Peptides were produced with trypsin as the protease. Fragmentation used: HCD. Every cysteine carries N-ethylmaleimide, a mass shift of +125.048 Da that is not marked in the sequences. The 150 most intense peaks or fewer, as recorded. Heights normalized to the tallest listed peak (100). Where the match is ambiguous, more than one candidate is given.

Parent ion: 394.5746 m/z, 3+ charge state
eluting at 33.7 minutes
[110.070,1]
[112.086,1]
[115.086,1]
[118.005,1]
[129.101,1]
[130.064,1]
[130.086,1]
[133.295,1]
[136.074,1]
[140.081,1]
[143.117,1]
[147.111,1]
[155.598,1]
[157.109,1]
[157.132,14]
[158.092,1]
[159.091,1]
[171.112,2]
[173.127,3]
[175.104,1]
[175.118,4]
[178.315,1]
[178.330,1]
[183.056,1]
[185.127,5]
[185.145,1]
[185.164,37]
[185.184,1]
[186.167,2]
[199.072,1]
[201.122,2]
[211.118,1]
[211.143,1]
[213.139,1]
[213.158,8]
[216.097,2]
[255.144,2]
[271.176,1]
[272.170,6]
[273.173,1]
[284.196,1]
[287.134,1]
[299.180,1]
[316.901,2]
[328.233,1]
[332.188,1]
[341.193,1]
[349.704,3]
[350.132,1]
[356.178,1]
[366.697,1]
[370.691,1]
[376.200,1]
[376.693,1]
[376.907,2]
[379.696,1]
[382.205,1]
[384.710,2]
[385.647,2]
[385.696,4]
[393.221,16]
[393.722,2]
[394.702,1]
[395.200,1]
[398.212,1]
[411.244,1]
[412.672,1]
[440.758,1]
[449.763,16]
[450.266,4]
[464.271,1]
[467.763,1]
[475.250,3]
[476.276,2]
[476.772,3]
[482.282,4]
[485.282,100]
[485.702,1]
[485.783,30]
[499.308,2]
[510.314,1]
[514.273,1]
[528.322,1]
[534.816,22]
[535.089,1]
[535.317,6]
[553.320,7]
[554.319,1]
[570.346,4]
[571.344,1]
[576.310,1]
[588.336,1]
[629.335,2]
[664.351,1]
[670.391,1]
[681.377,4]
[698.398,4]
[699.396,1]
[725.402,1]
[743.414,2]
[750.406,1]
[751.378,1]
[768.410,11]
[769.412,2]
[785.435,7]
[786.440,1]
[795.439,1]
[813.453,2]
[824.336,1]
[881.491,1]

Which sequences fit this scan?
1. LVALSQAARPR - secure, 99%

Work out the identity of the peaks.
y_1 at 175.118 | y_2 at 272.170 | y_4 at 499.308 | y_5 at 570.346 | y_6 at 698.398 | y_6 2+ at 349.704 | y_7 at 785.435 | y_8 2+ at 449.763 | y_9 2+ at 485.282 | y_10 2+ at 534.816 | b_2 at 213.158 | b_3 at 284.196 | y_1-H2O at 157.109 | y_1-NH3 at 158.092 | y_2-NH3 at 255.144 | y_3-NH3 at 411.244 | y_4-NH3 at 482.282 | y_5-NH3 at 553.320 | y_6-NH3 at 681.377 | y_6-NH3 2+ at 341.193 | y_7-NH3 at 768.410 | y_7-NH3 2+ at 384.710 | y_8-NH3 at 881.491 | y_8-H2O 2+ at 440.758 | y_9-H2O 2+ at 476.276 | y_9-NH3 2+ at 476.772 | a_2 at 185.164 | int. VA-CO at 143.117 | int. AL-CO at 157.132 | int. VA at 171.112 | int. LS-CO at 173.127 | int. AL at 185.127 | int. LS at 201.122 | int. SQ at 216.097 | int. SQA at 287.134 | int. AAR at 299.180 | imm(R-NH3) at 112.086 | a_2 iso1 at 186.167 | y_2 iso1 at 273.173 | y_8 2+ iso1 at 450.266 | y_9 2+ iso1 at 485.783 | y_10 2+ iso1 at 535.317 | y_5-NH3 iso1 at 554.319 | y_5 iso1 at 571.344 | y_6 iso1 at 699.396 | y_7-NH3 iso1 at 769.412 | y_7 iso1 at 786.440

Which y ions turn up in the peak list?
y1, y2, y4, y5, y6, y7, y8, y9 and y10.

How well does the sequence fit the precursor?
The theoretical m/z is 394.5753, which gives an error of -1.7 ppm.

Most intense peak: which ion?
That's y_9 2+ at m/z 485.282, in other words the last 9 residues (ALSQAARPR), charge 2+.